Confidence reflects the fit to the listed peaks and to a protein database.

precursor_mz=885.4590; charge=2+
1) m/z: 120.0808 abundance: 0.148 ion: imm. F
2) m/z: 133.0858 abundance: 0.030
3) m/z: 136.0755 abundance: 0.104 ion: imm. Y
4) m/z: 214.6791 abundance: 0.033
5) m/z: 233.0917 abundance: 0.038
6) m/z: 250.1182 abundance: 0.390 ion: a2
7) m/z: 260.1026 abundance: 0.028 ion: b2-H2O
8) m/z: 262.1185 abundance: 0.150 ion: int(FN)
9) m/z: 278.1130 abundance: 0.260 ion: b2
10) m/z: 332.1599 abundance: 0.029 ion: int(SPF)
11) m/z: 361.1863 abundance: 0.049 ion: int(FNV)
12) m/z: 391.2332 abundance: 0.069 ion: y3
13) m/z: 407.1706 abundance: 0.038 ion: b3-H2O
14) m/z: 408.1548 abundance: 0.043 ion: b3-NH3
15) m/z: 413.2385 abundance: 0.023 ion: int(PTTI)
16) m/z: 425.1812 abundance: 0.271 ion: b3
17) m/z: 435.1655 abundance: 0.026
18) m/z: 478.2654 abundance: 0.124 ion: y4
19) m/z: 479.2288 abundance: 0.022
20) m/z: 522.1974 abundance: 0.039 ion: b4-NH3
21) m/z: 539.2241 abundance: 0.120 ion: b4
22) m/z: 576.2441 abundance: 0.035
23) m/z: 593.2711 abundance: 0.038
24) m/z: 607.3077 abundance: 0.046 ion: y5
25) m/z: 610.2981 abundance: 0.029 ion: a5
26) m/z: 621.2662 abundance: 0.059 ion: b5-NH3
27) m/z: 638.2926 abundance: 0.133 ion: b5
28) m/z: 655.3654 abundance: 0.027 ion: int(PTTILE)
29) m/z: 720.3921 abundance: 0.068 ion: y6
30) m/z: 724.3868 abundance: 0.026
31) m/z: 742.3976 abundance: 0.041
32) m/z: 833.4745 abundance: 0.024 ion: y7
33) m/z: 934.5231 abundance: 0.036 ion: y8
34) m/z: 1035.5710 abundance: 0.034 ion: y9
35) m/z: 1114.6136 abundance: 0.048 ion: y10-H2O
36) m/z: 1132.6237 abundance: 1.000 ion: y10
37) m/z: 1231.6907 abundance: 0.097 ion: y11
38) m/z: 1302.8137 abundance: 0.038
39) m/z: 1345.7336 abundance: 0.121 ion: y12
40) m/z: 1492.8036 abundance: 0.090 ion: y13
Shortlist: {"NYFNVPTTILESPFK": "99%"}
Modifications: none
Precursor mass error: -0.1 ppm
Explained intensity: 92%
Protein: Bicarbonate-binding protein CmpA (cmpA, Q55460)
Residues: 318-332
Stretches of unproven order: N1-Y2, P13-K15

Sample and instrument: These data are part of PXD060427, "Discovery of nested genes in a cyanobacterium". This one is from Synechocystis sp. PCC 6803. Sample details: strain: PCC 6803; material: cells; genotype: wild type with plasmid pVZ322S expressing Chr1_116115-3xFLAG; treatment: bait: Chr1_116115-3xFLAG; time: 24 h after rhamnose induction; medium: CD medium (high-density cultivation); extract: anti-FLAG co-immunoprecipitation eluate. Proteins were subjected to digestion with trypsin. The peptides were measured on Q Exactive HF. Peaks come from MaxQuant's processed lists, in which most multiply charged fragments are given as 1+.